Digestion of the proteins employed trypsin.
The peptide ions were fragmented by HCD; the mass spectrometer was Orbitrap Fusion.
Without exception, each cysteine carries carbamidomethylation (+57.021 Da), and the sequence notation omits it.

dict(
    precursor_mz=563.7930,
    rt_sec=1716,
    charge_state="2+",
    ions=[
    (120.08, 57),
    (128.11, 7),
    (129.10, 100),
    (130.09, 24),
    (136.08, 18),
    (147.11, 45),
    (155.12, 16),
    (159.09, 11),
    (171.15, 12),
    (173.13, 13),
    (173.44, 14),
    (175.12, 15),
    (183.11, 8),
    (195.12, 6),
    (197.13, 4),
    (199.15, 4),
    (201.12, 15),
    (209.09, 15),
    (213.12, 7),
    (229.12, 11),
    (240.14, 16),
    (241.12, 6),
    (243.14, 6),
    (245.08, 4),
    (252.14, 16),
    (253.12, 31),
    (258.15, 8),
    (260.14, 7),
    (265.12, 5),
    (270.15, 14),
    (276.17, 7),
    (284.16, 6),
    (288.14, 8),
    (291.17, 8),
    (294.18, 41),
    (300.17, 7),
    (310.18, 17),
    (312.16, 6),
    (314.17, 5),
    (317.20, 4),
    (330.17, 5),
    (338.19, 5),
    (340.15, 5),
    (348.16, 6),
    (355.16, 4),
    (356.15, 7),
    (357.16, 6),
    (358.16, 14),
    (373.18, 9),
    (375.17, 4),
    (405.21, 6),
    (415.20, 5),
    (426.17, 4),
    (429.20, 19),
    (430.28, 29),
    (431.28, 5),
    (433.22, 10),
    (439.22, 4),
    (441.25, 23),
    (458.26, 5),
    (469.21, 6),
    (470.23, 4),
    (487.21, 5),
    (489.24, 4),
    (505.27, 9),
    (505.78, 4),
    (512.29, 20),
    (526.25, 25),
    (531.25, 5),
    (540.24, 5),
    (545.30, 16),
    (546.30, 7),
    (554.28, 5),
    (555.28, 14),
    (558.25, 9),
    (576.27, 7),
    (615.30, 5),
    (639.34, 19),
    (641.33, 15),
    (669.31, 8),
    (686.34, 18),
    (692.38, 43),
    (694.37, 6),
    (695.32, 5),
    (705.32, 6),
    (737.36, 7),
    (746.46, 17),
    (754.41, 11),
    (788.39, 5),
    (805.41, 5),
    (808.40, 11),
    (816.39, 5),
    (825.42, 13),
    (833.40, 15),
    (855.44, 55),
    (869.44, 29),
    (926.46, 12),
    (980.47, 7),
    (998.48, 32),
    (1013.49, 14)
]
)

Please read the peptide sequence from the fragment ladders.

Since the precursor at m/z 563.7930 has charge 2+, its neutral mass is 1125.571 Da.

The y ladder begins at 19.018 (water plus a proton) and is read from the C-terminus:
y1 147.11: +128.09 = K
y2 294.18: +147.07 = F
y3 441.25: +147.07 = F
y4 512.29: +71.04 = A
y5 641.33: +129.04 = E
y6 754.41: +113.08 = L/I
y7 869.44: +115.03 = D
y8 998.48: +129.04 = E
What remains between the final y ion and the whole peptide (MH+)? 128.10 = K

The b series is read from the N-terminus and starts from a proton (1.007):
b2 258.15: +257.14 = a gap that could be E + K, or R + T
b3 373.18: +115.03 = D
b5 615.30: +242.12 = a gap that could be E + L/I, or K + N, or N + Q
b6 686.34: +71.04 = A
b7 833.40: +147.06 = F
b8 980.47: +147.07 = F
Beyond the last b ion, up to the whole peptide (MH+, less water): 128.10 = K

Matched peptide: KEDIEAFFK. Calculated mass: 1125.571 Da. Caveat: nothing in these steps tells L from I.

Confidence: firm, 99%
Fragment ions:
  120.08 Imm-F
  129.10 y1-H2O
  130.09 y1-NH3
  147.11 y1
  240.14 b2-H2O
  241.12 b2-NH3
  258.15 b2
  276.17 y2-H2O
  294.18 y2
  314.17 IEA internal
  340.15 EDI-H2O internal
  348.16 EAF internal
  355.16 b3-H2O
  356.15 b3-NH3
  358.16 EDI internal
  373.18 b3
  429.20 DIEA internal
  441.25 y3
  512.29 y4
  555.28 precursor-NH3(2+)
  615.30 b5
  641.33 y5
  669.31 b6-NH3
  686.34 b6
  754.41 y6
  805.41 a7
  816.39 b7-NH3
  833.40 b7
  869.44 y7
  980.47 b8
  998.48 y8